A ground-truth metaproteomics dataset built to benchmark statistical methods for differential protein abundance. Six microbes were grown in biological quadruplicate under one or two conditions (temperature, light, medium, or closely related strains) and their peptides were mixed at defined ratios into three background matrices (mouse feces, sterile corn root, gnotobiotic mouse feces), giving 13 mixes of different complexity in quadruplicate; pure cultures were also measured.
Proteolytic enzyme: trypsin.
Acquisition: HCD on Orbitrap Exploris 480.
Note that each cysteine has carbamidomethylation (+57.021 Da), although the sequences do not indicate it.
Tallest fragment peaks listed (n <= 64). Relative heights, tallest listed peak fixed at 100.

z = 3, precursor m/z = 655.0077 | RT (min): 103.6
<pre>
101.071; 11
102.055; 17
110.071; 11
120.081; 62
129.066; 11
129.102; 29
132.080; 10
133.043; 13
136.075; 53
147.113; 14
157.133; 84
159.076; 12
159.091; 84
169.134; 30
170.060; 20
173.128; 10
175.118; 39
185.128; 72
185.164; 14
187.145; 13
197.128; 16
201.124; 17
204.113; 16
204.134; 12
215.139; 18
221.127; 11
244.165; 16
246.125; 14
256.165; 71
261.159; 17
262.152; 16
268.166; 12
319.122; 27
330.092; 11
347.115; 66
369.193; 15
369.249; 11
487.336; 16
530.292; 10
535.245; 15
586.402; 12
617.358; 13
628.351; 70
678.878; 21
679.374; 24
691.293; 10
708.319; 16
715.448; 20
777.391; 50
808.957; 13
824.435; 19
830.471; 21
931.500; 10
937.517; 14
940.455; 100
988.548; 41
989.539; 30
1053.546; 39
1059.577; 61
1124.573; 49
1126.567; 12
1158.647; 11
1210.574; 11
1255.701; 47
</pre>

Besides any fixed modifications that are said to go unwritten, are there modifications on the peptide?
Negative.

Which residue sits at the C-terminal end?
R, arginine.

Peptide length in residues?
Its length is 17 residues.

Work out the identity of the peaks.
175.118 (y1 +R); 487.336 (y4 +ALK); 586.402 (y5 +V); 715.448 (y6 +E); 830.471 (y7 +D); 988.548 (y9 +GT); 1059.577 (y10 +A); 530.292 (y10 2+); 1158.647 (y11 +V); 1255.701 (y12 +P); 628.351 (y12 2+); 678.878 (y13 2+ +T); 808.957 (y15 2+ +IF); 347.115 (b2 +WC); 708.319 (b5 +IFT); 319.122 (a2); 268.166 (internal-PVA); 102.055 (imm. E); 120.081 (imm. F); 133.043 (imm. C(cam)); 159.091 (imm. W); 679.374 (y13 2+ isotope)

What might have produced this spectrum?
1. WCIFTPVAGTDEVALKR | very strong, 99%

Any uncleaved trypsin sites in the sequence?
The enzyme failed to cut after K16, giving a count of 1.

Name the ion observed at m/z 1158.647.
m/z 1158.647 is assigned as y11, that is, the last 11 residues (VAGTDEVALKR), charge 1+.

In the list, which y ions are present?
y1, y4, y5, y6, y7, y9, y10, y11, y12, y13 and y15.